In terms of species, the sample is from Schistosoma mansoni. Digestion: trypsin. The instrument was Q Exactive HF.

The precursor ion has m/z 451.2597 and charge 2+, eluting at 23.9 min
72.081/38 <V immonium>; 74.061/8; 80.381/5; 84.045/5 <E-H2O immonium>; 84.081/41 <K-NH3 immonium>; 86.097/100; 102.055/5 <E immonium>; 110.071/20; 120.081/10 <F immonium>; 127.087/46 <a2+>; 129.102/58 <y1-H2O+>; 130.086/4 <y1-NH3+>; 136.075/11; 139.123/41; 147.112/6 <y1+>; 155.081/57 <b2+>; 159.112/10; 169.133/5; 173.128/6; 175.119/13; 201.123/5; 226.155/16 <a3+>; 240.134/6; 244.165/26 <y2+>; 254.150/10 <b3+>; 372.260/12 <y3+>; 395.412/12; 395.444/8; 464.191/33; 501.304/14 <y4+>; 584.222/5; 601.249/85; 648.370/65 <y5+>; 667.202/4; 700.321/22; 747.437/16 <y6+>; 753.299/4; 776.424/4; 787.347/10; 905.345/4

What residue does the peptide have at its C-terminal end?
The residue is lysine (K).

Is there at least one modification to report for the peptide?
None.

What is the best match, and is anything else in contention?
GPVFEKPK
ID confidence: 99%

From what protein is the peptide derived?
non-specific serine/threonine protein kinase (A0A5K4ELN3), residues 214 to 221; number of other genes with the same peptide: 1.